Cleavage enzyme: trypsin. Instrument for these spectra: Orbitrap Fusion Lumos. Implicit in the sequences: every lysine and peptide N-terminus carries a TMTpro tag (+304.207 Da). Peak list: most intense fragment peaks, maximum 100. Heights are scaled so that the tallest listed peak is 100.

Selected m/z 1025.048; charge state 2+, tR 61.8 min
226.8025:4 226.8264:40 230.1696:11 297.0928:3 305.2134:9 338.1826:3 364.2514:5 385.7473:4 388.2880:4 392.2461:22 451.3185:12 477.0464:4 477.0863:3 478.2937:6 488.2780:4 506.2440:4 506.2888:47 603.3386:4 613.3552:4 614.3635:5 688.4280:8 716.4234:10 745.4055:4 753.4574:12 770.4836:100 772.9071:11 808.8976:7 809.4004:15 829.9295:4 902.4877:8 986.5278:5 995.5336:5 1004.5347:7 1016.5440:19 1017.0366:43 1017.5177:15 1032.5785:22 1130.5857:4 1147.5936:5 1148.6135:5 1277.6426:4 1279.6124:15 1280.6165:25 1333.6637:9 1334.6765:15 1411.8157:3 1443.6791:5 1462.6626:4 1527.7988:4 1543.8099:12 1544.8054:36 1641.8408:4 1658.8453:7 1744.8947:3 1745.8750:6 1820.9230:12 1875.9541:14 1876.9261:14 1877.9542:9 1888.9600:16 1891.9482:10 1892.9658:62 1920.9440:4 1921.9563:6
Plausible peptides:
  SNPLGEDFDYRK (0.99)
Calculated monoisotopic mass: 2048.0824 Da | Bonds covered: 8 of 11 | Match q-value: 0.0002 | Measured neutral mass: 2048.081 Da | Residues whose order the peaks leave open: G5-E6, F8-D9, Y10-R11
Assignments:
770.4836 → y3+
506.2888 → b2+
1017.0366 → prec-NH3++ isotope
392.2461 → b1+
1032.5785 → y5+
1016.5440 → prec-NH3++
1017.5177 → b7+
1279.6124 → b9+
1334.6765 → y8+ isotope
451.3185 → y1+
753.4574 → y3-NH3+
1543.8099 → y10+
716.4234 → b4+
1333.6637 → y8+
305.2134 → whole tag
902.4877 → b6+
688.4280 → a4+
478.2937 → a2+
364.2514 → a1+
1147.5936 → y6+
1130.5857 → y6-NH3+
488.2780 → b2-H2O+
603.3386 → b3+